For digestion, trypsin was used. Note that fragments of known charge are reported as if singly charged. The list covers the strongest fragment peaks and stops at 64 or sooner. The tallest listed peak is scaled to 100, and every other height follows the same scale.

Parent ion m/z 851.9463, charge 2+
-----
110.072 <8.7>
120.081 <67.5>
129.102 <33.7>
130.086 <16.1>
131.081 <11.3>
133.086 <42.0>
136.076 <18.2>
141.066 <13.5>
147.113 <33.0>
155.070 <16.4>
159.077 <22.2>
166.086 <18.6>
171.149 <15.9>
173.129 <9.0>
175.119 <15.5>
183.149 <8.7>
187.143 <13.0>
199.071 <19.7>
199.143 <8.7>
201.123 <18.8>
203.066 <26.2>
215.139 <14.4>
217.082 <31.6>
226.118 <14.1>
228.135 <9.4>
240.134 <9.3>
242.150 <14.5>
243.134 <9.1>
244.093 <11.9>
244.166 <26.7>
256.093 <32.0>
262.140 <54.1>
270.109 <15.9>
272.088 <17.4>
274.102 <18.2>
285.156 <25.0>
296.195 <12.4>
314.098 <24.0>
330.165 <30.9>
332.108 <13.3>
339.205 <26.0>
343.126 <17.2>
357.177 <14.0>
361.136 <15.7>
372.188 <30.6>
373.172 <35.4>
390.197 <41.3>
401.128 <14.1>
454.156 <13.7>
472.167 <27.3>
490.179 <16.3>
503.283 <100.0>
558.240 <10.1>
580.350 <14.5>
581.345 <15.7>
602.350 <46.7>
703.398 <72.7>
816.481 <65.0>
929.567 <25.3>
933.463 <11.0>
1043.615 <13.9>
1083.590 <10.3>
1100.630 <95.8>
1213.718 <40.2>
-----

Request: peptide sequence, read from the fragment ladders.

The precursor sits at m/z 851.9463 with charge 2+, so the neutral mass is 1701.878 Da.

y series, C-terminal residue first, counted from water plus a proton (19.018):
y1 147.113: +128.095 = K
y2 262.140: +115.027 = D
y3 390.197: +128.057 = Q
y4 503.283: +113.086 = L/I
y5 602.350: +99.067 = V
y6 703.398: +101.048 = T
y7 816.481: +113.083 = L/I
y8 929.567: +113.086 = L/I
y9 1043.615: +114.048 = N
y10 1100.630: +57.015 = G
y11 1213.718: +113.088 = L/I
What is left from the last y ion to MH+: 489.17 = a gap, not read here

b series, read from the N-terminus, beginning at a proton (1.007):
b2 159.077: +158.070 = a gap that fits A + S, or G + T (order open)
b3 274.102: +115.025 = D
b4 361.136: +87.034 = S
b5 490.179: +129.043 = E

The steps fix <gap 158.070>DSELGNLLTVLQDK, where a mass stands for residues that they leave open. I and L are not distinguished.

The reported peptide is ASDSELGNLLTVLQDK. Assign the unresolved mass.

AS weighs 158.069, for the gap of 158.070.
Calculated mass 1701.878 Da; observed 1701.878 Da.

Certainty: 0.99
Identified fragments: 129.102 y1-H2O, 130.086 y1-NH3, 131.081 a2, 141.066 b2-H2O, 147.113 y1, 159.077 b2, 173.129 internal-TV-CO, 187.143 internal-LT-CO, 199.071 internal-SE-H2O, 201.123 internal-TV, 203.066 internal-SD, 215.139 internal-LT, 217.082 internal-SE, 228.135 internal-NL, 242.150 internal-LQ, 243.134 internal-EL, 244.093 internal-QD, 256.093 b3-H2O, 262.140 y2, 274.102 b3, 285.156 internal-LGN, 314.098 internal-DSE-H2O, 330.165 internal-SEL, 332.108 internal-DSE, 343.126 b4-H2O, 357.177 internal-LQD, 361.136 b4, 372.188 y3-H2O, 373.172 y3-NH3, 390.197 y3, 472.167 b5-H2O, 490.179 b5, 503.283 y4, 602.350 y5, 703.398 y6, 816.481 y7, 929.567 y8, 1043.615 y9, 1100.630 y10, 1213.718 y11